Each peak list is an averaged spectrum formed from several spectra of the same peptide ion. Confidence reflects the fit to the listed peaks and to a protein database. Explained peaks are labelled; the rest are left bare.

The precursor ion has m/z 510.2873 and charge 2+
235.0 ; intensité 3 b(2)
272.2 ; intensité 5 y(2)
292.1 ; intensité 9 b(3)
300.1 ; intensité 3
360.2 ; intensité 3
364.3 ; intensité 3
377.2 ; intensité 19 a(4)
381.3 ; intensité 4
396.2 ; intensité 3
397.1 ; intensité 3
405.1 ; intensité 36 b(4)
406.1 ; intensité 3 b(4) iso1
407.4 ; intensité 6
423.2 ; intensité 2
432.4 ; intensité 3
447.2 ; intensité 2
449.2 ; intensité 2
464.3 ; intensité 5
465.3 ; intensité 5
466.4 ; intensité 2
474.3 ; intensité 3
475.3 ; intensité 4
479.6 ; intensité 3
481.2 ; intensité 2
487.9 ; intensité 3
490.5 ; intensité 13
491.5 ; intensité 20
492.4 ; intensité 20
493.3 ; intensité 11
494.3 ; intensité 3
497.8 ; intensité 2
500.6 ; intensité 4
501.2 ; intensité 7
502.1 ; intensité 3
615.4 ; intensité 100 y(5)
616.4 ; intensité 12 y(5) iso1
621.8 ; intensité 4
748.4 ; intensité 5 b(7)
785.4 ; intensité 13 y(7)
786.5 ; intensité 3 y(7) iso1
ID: AYGLPFVPR (confidence 99%)
Mods: none | Monoisotopic mass: 1018.5600 Da | Explained intensity: 58% | Bonds covered: 4 of 8 | Order not fixed by the main ion series: A1-Y2, P5-V7, P8-R9

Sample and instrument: The sample was prepared from Rattus norvegicus. How were the ions fragmented? By CID. The fragment scans are low resolution (about ±0.5 m/z).